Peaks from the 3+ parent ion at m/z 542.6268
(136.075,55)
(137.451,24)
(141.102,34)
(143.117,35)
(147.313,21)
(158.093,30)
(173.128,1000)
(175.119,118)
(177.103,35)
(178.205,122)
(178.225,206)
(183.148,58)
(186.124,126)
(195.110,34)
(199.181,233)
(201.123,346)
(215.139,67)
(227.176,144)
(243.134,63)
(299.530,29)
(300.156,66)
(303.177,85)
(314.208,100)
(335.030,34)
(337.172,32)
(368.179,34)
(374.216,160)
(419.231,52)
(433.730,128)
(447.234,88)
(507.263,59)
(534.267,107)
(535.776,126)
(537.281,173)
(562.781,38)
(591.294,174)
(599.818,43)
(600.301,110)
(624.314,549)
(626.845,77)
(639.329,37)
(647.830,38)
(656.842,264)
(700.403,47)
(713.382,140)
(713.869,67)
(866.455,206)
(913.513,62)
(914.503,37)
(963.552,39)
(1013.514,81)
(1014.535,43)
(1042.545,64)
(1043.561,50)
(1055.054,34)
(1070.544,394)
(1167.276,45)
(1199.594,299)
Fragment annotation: 175.119 y(1) +R | 303.177 y(2) +Q | 374.216 y(3) +A | 537.281 y(4) +Y | 624.314 y(5) +S | 866.455 y(6) +K[GG] | 433.730 y(6)++ | 1013.514 y(7) +F | 507.263 y(7)++ | 1070.544 y(8) +G | 535.776 y(8)++ | 1199.594 y(9) +E | 600.301 y(9)++ | 656.842 y(10)++ +L | 713.382 y(11)++ +I | 201.123 b(2) +SI | 314.208 b(3) +I | 626.845 b(10)++ | 158.093 y(1)-NH3 | 591.294 y(9)-H2O++ | 647.830 y(10)-H2O++ | 173.128 a(2) | 199.181 int(II-CO) | 215.139 int(LE-CO) | 227.176 int(II) | 243.134 int(LE) | 300.156 int(LEG) | 447.234 int(GFK[GG]) | 534.267 int(GFK[GG]S) | 136.075 imm Y
Call: SIILEGFK[GG]SYAQR
ID confidence: very strong
Calculated monoisotopic mass: 1624.8573 Da
Error: +0.8 ppm
Matched intensity: 79%
Cleavages seen: 11 of 12
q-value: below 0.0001
Protein: Structural maintenance of chromosomes protein 2 (SMC2, O95347)
Neutral mass: 1624.859 Da
Residues the ladder does not order: S1-I2

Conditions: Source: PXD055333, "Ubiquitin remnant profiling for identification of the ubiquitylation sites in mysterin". Species of origin: Homo sapiens. Experimental condition: strain: HEK293T; material: cells; genotype: mysterin RING finger mutant (H4014N) overexpression; extract: K-ε-GG ubiquitin remnant peptide enrichment. The enzyme used for digestion was trypsin. MS/MS on Orbitrap Fusion Lumos, fragmentation by HCD.